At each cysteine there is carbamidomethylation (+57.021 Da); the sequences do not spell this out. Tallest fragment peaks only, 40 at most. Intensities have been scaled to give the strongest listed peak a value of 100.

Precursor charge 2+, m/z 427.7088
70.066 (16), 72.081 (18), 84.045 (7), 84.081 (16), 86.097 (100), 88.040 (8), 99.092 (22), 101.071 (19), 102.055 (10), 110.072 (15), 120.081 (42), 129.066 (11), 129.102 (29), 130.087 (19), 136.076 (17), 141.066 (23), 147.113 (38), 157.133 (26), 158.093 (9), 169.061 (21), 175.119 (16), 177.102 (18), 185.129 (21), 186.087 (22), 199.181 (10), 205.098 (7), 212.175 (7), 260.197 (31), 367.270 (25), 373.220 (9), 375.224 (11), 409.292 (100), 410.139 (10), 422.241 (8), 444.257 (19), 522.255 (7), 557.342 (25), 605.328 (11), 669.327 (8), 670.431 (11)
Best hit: ANFM(ox)DLK
Est. probability: 0.99
Modifications: oxidation on M4; Monoisotopic mass: 853.4004 Da; Precursor mass error: +3.1 ppm; Share of listed intensity explained: 45%; Bond coverage: 5 of 6; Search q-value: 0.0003; From protein: V-type proton ATPase 116 kDa subunit a 2 (vha-5, G5EEK9); Protein's organism: Caenorhabditis elegans; Observed mass: 853.403 Da; Order not shown by the fragments: A1-N2
Peaks accounted for:
84.081  immonium K-NH3
86.097  immonium L/I
88.040  immonium D
120.081  immonium F
129.102  y1-H2O
130.087  y1-NH3
147.113  y1
158.093  a2
169.061  b2-NH3
186.087  b2
260.197  y2
375.224  y3
410.139  FM(ox)D internal
522.255  y4
605.328  y5-CH4SO
669.327  y5

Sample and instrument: Organisms in this study: Caenorhabditis elegans and Homo sapiens. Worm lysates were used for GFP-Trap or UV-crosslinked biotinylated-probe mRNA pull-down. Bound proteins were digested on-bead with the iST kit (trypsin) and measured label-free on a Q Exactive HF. Digestion enzyme: trypsin. MS2 spectra: HCD, acquired on Q Exactive HF.